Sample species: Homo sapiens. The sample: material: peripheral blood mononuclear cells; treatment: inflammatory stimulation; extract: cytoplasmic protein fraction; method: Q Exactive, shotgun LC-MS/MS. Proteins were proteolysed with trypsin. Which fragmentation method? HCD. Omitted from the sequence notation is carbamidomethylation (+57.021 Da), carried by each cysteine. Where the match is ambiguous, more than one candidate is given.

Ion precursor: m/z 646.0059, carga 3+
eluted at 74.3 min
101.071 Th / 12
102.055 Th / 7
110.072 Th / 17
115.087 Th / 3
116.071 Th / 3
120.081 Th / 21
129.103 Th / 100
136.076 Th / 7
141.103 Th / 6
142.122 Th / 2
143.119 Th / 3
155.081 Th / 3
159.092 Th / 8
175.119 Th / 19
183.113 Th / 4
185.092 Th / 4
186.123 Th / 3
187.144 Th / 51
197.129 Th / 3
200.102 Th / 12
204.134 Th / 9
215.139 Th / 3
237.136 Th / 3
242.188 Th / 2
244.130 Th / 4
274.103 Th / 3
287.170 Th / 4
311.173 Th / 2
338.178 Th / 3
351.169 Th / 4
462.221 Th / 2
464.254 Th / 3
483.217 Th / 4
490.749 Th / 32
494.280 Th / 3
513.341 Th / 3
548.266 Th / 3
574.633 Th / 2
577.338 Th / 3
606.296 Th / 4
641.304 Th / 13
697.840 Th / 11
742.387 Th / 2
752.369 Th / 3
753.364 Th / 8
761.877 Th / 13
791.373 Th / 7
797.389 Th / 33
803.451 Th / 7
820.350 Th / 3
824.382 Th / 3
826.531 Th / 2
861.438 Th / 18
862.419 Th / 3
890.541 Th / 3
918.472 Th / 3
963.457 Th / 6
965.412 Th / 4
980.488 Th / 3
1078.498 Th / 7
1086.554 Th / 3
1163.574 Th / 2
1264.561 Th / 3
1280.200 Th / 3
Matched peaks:
- y1+, 175.119
- y2+, 338.178
- y3+, 494.280
- y8+, 980.488
- y8++, 490.749
- y9++, 548.266
- y10++, 641.304
- y11++, 697.840
- y12++, 761.877
- y13++, 797.389
- y14++, 861.438
- b2+, 215.139
- y4-NH3+, 606.296
- y6-NH3+, 791.373
- y7-NH3+, 862.419
- y8-NH3+, 963.457
- y9-NH3+, 1078.498
- y10-NH3+, 1264.561
- y12-NH3++, 753.364
- b2-H2O+, 197.129
- a2+, 187.144
- int. AQ, 200.102
- int. IK, 242.188
- imm(Q), 101.071
- imm(E), 102.055
- imm(Y), 136.076
- imm(W), 159.092
Putative peptide: TIKAQIWDTAGQERYR
Confidence in the match: 99%
Competing matches: none
Mass error: -0.2 ppm; Share of listed intensity explained: 54%; Backbone bonds with an ion: 10 of 15